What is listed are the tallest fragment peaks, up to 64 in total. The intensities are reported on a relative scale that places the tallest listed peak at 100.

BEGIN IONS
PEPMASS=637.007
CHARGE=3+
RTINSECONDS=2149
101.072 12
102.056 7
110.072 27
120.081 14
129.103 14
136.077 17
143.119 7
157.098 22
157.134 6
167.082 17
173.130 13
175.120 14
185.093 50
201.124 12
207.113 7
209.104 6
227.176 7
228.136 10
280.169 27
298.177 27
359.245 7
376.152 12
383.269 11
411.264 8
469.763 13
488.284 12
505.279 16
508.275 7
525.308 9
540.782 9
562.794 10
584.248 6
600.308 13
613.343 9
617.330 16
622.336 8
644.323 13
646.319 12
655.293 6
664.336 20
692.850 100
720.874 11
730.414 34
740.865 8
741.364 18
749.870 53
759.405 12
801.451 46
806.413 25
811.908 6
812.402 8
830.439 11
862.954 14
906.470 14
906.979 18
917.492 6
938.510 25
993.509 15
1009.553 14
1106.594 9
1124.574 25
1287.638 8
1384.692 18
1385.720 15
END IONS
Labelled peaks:
175.120,y1
359.245,y3
488.284,y4
617.330,y5
730.414,y6
801.451,y7
938.510,y8
469.763,y8(2+)
1009.553,y9
505.279,y9(2+)
1124.574,y10
562.794,y10(2+)
1287.638,y11
644.323,y11(2+)
1384.692,y12
692.850,y12(2+)
749.870,y13(2+)
806.413,y14(2+)
862.954,y15(2+)
906.470,y16(2+)
185.093,b2
298.177,b3
411.264,b4
525.308,b5
600.308,y5-17
740.865,y13-18(2+)
741.364,y13-17(2+)
167.082,b2-18
280.169,b3-18
508.275,b5-17
157.098,a2
383.269,a4
173.130,int SI-28
201.124,int SI
209.104,int AH
227.176,int II
228.136,int IN
376.152,int PYD
584.248,int PYDAH
102.056,Imm-E
110.072,Imm-H
136.077,Imm-Y
906.979,y16(2+) isotope
Assignment: PSIINPYDAHALEEAIR
Conf.: 99%
Alternative assignments: none close
Share of listed intensity explained: 79% | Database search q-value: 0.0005 | Neutral mass: 1907.999 Da | Cleavage: one end was not made by the enzyme

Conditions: Organism of origin: Acididesulfobacillus acetoxydans. Sample details: strain: DSM 29876; material: cells; medium: anoxic basal medium with glycerol and yeast extract; time: mid-exponential phase; treatment: nitrate as electron acceptor (20 mM nitrate). Proteins were digested with trypsin. Run on Orbitrap Exploris 480, fragmented with HCD.